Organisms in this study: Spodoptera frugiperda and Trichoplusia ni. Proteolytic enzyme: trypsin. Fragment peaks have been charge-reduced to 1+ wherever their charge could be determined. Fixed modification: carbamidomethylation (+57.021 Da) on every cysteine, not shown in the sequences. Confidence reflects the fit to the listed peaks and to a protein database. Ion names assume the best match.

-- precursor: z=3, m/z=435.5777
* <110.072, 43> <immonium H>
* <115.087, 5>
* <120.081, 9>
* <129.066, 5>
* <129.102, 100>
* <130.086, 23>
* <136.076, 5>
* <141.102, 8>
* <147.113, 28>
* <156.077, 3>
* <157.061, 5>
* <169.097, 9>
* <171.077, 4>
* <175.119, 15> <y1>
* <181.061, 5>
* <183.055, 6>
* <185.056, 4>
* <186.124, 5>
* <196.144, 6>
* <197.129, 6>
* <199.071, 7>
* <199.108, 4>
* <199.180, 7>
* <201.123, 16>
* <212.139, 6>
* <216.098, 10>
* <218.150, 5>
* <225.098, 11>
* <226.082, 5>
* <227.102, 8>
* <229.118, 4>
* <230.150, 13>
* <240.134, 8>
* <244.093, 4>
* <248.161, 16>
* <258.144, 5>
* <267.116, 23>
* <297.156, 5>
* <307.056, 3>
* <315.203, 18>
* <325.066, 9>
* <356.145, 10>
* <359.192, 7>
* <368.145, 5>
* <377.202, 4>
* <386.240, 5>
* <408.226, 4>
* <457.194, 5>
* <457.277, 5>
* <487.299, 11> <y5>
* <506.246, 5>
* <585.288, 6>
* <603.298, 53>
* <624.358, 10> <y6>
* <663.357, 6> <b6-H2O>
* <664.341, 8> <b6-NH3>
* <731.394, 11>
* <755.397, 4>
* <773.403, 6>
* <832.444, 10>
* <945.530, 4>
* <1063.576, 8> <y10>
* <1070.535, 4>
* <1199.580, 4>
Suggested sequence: QLARPDHGAALR
Probability correct: 0.90
Formula: C55H93N21O16
Theoretical neutral mass: 1303.7109 Da
Error: +0.3 ppm
Intensity explained: 15%
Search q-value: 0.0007
Precursor neutral mass: 1303.711 Da